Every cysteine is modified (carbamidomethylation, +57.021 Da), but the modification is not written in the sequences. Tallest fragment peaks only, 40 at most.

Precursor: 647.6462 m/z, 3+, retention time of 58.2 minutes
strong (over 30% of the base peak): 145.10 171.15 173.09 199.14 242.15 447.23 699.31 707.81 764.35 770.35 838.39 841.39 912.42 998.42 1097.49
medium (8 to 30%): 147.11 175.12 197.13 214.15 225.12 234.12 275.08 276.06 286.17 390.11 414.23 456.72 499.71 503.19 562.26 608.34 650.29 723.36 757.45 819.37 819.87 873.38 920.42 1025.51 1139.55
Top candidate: TALQIDCNIAAAHDGTNR, probability 99%
Theoretical neutral mass: 1939.9170 Da | Matched intensity: 69% | Bond coverage: 14 of 17 | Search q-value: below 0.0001 | Measured neutral mass: 1939.917 Da | Order taken from the database: T1-A2, G15-N17
Assignments: y9 = 912.42, b2 = 173.09, y8 = 841.39, a2 = 145.10, int. LQ = 242.15, y4 = 447.23, y7 = 770.35, y13++ = 707.81, y14++ = 764.35, y6 = 699.31, y15-NH3++ = 819.87, y5 = 562.26, y12++ = 650.29, int. DCN = 390.11, int. DC = 276.06, b3 = 286.17, y1 = 175.12, y10 = 1025.51, int. IDCN = 503.19, int. LQ-CO = 214.15, y9++ = 456.72, b4 = 414.23, y15-H2O++ = 819.37, int. CN = 275.08, y11 = 1139.55

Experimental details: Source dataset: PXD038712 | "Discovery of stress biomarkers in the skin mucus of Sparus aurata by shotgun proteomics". The material is from Sparus aurata. The sample: material: skin mucus; treatment: hypoxia. Cleaved with trypsin. Source instrument: Q Exactive.